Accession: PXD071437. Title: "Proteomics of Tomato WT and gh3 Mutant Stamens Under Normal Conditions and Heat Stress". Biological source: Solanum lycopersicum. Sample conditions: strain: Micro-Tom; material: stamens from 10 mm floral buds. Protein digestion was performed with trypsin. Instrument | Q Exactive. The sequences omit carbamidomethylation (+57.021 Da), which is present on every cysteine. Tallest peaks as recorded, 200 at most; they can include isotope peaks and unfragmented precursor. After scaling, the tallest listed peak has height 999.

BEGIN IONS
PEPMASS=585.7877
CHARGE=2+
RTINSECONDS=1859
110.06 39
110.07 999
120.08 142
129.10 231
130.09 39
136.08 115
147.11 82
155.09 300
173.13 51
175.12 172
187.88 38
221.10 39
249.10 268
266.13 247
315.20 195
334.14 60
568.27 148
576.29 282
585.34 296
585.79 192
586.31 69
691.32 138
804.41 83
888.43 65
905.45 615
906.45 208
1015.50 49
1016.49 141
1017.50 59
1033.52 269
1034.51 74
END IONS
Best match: HQTLDQCLR [secure]
Precursor error: -0.3 ppm
Share of listed intensity explained: 65%
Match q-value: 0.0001
Protein: 3-hydroxyisobutyryl-CoA hydrolase (A0A3Q7EK95)
Protein's organism: Solanum lycopersicum
Assignments: 110.07 -> imm H | 175.12 -> y1 | 249.10 -> b2-NH3 | 266.13 -> b2 | 576.29 -> y4 | 585.79 -> precursor++ | 691.32 -> y5 | 804.41 -> y6 | 888.43 -> y7-NH3 | 905.45 -> y7 | 906.45 -> y7 isotope | 1015.50 -> y8-H2O | 1016.49 -> y8-NH3 | 1033.52 -> y8